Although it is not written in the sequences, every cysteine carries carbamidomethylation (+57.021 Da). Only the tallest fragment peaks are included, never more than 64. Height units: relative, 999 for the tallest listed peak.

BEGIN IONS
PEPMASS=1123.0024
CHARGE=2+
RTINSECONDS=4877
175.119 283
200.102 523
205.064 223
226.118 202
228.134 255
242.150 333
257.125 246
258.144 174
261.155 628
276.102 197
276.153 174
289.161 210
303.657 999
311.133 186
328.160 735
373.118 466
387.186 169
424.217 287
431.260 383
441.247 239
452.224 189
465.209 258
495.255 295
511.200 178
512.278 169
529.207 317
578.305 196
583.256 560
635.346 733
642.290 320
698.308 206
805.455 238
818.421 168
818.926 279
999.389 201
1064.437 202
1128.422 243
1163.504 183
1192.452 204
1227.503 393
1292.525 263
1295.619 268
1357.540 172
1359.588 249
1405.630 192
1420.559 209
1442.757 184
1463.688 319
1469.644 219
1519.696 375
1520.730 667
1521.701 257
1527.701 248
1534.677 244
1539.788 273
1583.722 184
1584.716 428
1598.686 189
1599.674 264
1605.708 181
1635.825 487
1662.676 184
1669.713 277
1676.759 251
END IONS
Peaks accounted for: 175.119 -> y1; 289.161 -> y2; 452.224 -> y3; 583.256 -> y4; 1192.452 -> y9; 1420.559 -> y11; 1662.676 -> y13; 200.102 -> b2; 328.160 -> b3; 441.247 -> b4; 512.278 -> b5; 1227.503 -> y10-64; 1469.644 -> y12-64; 1598.686 -> y13-64; 1669.713 -> y14-64; 311.133 -> b3-17; 424.217 -> b4-17; 495.255 -> b5-17
Possible peptides: {"AQQLAAELEVEM(+15.99)M(+15.99)ADMYNR": "high"}
Modified residues: oxidation on M12 and oxidation on M13
Elemental formula: C92H149N25O34S3
Calculated monoisotopic mass: 2243.9861 Da
Precursor error: +1.9 ppm
Intensity explained: 28%
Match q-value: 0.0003
From protein: Mitochondrial import inner membrane translocase subunit Tim10 (TIMM10, P62072)
Taxon: Homo sapiens
Measured neutral mass: 2243.990 Da

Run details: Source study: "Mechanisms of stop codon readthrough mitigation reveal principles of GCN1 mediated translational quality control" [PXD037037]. Species listed for the study: Caenorhabditis elegans and Homo sapiens. The digest was prepared with trypsin. Peptides were fragmented with HCD and the spectra were recorded on Q Exactive HF.